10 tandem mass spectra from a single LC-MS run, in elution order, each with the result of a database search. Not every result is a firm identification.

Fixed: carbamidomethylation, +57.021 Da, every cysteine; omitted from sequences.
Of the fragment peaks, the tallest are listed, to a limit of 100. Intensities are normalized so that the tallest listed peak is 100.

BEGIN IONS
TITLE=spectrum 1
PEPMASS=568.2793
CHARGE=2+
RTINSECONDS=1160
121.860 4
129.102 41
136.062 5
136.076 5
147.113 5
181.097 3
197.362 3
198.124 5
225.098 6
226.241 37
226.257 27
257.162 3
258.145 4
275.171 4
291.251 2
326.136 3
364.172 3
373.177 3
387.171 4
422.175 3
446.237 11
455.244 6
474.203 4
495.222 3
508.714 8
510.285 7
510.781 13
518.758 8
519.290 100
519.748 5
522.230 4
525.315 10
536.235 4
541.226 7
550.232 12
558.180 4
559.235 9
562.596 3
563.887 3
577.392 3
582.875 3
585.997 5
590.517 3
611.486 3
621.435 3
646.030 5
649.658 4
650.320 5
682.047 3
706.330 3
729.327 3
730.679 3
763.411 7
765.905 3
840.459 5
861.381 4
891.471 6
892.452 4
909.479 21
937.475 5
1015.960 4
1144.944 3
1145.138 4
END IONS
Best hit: KS[Phospho]LSDHIQK (fairly confident, 95%)
Monoisotopic mass: 1134.5434 Da | Bonds covered: 4 of 8
Interpreted peaks: 129.10 = y(1)-H2O, 147.11 = y(1), 198.12 = b(2)-H3PO4, 257.16 = y(2)-H2O, 258.15 = y(2)-NH3, 275.17 = y(2), 446.24 = b(8)-H3PO4++, 455.24 = y(8)-H3PO4++, 495.22 = b(8)++, 519.29 = precursor-H3PO4++, 525.32 = y(4), 650.32 = b(6)-H3PO4, 763.41 = b(7)-H3PO4, 840.46 = y(7), 861.38 = b(7), 891.47 = b(8)-H3PO4, 909.48 = y(8)-H3PO4

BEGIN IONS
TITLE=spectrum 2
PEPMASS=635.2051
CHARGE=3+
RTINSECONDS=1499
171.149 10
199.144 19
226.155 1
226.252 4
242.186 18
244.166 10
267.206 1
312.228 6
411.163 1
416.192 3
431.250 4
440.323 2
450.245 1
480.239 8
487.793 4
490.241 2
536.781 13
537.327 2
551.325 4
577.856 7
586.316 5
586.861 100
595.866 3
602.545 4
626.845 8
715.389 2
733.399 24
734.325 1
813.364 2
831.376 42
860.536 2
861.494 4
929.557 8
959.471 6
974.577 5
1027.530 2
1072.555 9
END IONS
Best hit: unknown

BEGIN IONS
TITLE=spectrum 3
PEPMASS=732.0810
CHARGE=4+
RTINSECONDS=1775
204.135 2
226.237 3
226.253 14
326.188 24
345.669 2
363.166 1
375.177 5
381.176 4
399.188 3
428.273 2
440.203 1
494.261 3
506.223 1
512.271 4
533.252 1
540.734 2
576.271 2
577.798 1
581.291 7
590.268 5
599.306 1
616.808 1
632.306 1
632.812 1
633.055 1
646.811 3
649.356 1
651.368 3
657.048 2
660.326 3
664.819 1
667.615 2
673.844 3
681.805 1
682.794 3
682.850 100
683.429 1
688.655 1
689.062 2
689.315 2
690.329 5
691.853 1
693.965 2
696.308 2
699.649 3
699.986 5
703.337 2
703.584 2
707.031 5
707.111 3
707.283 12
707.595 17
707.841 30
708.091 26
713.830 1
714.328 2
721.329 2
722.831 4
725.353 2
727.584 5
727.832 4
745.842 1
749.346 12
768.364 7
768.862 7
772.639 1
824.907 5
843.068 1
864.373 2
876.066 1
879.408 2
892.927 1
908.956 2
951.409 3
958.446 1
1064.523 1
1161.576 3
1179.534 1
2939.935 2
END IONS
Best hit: unknown

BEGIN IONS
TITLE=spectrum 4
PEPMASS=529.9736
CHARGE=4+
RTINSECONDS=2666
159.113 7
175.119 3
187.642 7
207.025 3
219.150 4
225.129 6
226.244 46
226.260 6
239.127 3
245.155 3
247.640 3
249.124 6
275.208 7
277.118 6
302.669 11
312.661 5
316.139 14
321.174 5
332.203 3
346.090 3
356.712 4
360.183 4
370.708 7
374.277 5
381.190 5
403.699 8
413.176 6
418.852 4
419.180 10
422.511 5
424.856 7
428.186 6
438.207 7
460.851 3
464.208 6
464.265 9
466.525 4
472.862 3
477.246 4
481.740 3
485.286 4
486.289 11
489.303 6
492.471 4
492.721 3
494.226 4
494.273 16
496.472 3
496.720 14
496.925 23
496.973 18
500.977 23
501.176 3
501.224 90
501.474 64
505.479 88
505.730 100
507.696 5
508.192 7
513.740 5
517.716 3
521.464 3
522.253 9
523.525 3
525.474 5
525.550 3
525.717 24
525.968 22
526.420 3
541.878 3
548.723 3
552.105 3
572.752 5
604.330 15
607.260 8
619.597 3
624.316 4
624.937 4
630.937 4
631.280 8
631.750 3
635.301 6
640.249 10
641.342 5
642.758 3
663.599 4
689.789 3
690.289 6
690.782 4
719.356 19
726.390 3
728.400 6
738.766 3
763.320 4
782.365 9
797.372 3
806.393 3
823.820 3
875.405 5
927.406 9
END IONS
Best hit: unassigned

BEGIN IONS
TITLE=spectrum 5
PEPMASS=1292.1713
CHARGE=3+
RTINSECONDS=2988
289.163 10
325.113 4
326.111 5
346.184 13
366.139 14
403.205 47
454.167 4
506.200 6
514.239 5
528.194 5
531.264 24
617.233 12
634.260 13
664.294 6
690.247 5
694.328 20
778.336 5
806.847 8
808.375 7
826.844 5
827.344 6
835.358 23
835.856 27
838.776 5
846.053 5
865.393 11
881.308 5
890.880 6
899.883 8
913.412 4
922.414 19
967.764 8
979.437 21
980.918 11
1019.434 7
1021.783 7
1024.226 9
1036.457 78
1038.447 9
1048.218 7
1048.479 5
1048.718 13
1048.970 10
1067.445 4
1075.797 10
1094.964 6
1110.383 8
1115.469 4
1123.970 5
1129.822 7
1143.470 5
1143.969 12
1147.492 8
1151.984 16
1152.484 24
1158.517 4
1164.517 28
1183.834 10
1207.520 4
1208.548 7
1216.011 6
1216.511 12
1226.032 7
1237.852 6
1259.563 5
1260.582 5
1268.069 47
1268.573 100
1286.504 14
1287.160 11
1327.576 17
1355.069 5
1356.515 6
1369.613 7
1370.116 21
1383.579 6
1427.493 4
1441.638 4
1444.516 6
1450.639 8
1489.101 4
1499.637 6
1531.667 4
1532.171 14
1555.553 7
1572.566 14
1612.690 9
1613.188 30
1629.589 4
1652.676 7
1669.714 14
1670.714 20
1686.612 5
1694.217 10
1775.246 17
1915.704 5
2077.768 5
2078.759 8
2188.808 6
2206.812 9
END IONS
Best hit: unknown

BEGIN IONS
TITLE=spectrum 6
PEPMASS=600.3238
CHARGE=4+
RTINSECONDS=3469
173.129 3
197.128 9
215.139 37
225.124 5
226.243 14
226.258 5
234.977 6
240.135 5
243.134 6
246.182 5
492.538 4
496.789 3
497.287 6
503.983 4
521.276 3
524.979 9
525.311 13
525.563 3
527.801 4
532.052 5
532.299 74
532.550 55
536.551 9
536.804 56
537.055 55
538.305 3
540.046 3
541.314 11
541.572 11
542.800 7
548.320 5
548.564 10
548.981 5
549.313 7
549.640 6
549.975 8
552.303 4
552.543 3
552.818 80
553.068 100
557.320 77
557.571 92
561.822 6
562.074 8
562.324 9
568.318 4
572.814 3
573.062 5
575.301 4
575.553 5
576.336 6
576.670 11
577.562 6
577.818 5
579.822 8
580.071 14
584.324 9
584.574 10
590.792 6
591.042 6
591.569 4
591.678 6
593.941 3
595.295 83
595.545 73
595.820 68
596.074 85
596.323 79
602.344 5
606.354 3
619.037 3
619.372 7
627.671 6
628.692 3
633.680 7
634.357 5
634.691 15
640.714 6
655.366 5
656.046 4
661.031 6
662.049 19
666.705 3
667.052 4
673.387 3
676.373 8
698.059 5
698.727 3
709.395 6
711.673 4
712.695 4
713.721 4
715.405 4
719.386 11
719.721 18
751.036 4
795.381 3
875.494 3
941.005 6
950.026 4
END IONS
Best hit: unassigned

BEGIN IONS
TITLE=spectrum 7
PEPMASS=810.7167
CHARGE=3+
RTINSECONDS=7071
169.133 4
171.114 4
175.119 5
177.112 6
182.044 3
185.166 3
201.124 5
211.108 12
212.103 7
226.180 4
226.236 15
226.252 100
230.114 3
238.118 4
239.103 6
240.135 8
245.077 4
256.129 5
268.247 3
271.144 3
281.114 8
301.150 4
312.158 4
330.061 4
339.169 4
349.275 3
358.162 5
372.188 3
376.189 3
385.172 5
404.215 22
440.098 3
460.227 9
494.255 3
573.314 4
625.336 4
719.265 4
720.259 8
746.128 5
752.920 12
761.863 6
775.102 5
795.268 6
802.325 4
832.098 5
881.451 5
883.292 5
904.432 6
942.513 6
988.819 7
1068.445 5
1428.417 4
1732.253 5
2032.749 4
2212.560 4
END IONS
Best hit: no confident match

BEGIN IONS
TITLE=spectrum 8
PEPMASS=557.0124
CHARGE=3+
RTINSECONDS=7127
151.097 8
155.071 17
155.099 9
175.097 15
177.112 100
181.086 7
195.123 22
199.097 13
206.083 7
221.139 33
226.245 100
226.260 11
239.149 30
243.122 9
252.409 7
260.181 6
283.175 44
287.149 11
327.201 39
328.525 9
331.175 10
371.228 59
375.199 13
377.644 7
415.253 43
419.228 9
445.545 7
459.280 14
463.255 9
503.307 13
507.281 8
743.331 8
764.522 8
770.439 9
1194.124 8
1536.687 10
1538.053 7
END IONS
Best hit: unassigned

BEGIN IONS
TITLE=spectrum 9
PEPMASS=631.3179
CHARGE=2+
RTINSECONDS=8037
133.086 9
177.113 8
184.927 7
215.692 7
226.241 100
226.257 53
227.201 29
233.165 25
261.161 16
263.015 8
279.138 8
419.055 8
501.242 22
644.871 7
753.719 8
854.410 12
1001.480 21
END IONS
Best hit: unknown

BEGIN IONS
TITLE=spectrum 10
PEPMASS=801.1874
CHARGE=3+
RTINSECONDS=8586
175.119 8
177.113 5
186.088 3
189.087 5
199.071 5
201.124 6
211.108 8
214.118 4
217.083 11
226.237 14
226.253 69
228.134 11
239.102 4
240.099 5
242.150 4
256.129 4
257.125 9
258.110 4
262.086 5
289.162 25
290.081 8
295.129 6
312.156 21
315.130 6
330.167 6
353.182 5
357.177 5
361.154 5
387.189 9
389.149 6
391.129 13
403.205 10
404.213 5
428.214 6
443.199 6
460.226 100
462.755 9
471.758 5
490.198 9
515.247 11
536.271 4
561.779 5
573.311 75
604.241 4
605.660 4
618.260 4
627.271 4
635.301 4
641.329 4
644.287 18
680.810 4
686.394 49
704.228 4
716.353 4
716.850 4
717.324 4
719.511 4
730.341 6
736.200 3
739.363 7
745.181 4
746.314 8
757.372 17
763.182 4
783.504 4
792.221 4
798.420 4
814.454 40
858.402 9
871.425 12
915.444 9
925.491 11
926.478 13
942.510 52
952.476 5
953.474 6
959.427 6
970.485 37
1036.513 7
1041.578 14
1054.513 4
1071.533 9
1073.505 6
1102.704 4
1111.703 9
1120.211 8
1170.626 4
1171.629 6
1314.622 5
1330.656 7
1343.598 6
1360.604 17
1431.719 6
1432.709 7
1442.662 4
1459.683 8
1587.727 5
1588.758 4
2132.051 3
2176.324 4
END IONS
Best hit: unknown
Several fragments fit a peptide of similar m/z: DTLGQEINVTCEVQQLLGNNR, charge 3, m/z 801.07; its peaks: 175.12 = y(1), 217.08 = b(2), 289.16 = y(2), 330.17 = b(3), 387.19 = b(4), 403.21 = y(3), 460.23 = y(4), 515.25 = b(5), 573.31 = y(5), 644.29 = b(6), 686.39 = y(6), 757.37 = b(7), 814.45 = y(7), 942.51 = y(8), 970.49 = b(9), 1041.58 = y(9), 1071.53 = b(10), 1170.63 = y(10), 1330.66 = y(11), 1360.60 = b(12), 1459.68 = b(13), 1587.73 = b(14)

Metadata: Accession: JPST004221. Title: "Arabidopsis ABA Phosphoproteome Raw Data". The sample material stems from Arabidopsis thaliana. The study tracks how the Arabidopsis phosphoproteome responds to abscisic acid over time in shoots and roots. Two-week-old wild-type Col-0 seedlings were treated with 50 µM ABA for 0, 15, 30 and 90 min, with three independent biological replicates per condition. Experimental condition: strain: Col-0; genotype: wild type; material: shoot; treatment: abscisic acid (ABA); dose: 50 µM; time: 90 min; extract: phosphopeptide enrichment (HAMMOC). The enzyme used for digestion was trypsin. Which instrument and fragmentation? Q Exactive and HCD.